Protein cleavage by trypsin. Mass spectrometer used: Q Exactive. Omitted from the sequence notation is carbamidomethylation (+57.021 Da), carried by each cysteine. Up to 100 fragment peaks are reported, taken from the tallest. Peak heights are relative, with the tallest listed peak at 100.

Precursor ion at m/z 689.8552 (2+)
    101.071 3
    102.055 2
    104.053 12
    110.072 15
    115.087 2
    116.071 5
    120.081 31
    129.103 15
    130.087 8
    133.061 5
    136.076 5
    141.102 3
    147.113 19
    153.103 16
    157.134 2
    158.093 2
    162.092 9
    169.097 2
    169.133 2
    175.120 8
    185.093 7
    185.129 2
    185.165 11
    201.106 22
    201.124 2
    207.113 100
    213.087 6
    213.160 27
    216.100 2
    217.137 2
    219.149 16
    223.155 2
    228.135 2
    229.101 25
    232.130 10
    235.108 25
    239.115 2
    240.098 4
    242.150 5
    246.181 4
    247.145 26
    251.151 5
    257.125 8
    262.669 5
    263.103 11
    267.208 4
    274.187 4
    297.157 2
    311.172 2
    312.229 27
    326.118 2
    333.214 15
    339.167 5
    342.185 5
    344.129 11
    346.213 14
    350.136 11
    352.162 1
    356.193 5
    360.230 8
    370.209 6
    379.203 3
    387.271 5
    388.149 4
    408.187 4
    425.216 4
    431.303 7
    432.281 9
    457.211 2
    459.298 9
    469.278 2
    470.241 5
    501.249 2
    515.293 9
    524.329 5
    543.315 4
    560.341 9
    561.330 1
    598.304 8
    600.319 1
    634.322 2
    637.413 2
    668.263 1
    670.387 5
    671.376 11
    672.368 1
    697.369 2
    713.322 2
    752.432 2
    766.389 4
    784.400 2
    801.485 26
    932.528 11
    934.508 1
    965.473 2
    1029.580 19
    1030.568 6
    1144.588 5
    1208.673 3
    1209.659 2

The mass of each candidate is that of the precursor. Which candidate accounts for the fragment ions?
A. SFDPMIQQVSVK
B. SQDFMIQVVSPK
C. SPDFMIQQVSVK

Select A (SFDPMIQQVSVK). Tally of matched b and y ions: 11 for A, 2 for B and 8 for C.

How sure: 99%
Peak assignments:
207.113 → a(2)
120.081 → imm. F
801.485 → y(7)
229.101 → int(PM)
235.108 → b(2)
201.106 → int(PM-CO)
1029.580 → y(9)
147.113 → y(1)
333.214 → y(3)
129.103 → y(1)-H2O
104.053 → imm. M
350.136 → b(3)
263.103 → int(FD)
932.528 → y(8)
344.129 → int(DPM)
671.376 → y(6)-NH3
560.341 → y(5)
432.281 → y(4)
515.293 → y(9)^2+
130.087 → y(1)-NH3
598.304 → int(PMIQQ)
257.125 → int(QQ)
185.093 → int(DP-CO)
370.209 → int(IQQ)
213.087 → int(DP)
242.150 → int(IQ)
356.193 → int(QQV)
470.241 → int(PMIQ)
670.387 → y(6)-H2O
342.185 → int(PMI)
543.315 → y(5)-NH3
246.181 → y(2)
101.071 → imm. Q
697.369 → int(PMIQQV)
457.211 → int(DPMI)
228.135 → int(QV)
469.278 → int(IQQV)
501.249 → int(MIQQ)